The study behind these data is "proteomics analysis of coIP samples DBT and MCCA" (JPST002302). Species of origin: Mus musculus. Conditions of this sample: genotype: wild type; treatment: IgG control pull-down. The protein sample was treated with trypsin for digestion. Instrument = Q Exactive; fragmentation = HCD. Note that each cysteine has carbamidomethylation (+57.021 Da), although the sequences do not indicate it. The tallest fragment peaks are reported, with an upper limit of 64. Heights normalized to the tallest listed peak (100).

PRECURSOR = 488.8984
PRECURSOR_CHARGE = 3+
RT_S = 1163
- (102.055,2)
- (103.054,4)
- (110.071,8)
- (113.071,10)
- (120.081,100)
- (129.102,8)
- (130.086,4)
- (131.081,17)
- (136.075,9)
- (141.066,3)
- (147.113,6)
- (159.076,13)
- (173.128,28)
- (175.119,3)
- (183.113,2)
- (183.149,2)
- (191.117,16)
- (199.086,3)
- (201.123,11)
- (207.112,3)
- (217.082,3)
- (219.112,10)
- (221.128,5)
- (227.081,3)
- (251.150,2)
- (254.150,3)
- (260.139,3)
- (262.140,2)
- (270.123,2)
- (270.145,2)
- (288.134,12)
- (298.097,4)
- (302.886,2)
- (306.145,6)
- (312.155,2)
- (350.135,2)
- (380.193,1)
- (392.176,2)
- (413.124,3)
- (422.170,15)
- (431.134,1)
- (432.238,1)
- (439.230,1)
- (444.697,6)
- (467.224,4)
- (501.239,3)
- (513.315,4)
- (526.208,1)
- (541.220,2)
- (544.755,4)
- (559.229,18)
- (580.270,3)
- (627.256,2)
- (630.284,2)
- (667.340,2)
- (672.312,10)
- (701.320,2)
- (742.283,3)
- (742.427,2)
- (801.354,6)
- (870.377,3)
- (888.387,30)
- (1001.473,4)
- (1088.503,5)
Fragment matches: y1 147.113; y2 262.140; y3 422.170; y4 559.229; y5 672.312; y6 801.354; y7 888.387; y7^2+ 444.697; y8 1001.473; y8^2+ 501.239; y9 1088.503; y9^2+ 544.755; y10^2+ 580.270; b2 159.076; b3 306.145; y1-18 129.102; y1-17 130.086; y4-18 541.220; y6-18^2+ 392.176; y7-18 870.377; b2-18 141.066; b3-18 288.134; a2 131.081; SL-28 internal 173.128; SL-18 internal 183.113; FA-28 internal 191.117; SL internal 201.123; SE internal 217.082; FA internal 219.112; LH internal 251.150; HC internal 298.097; ELH internal 380.193; HCD internal 413.124; SELH internal 467.224; LHCD internal 526.208; immonium E 102.055; immonium H 110.071; immonium F 120.081
Peptide call: GTFASLSELHCDK - 0.99
Mods: only the fixed ones
Theoretical neutral mass: 1463.6715 Da
Mass error: +1.3 ppm
Precursor neutral mass: 1463.673 Da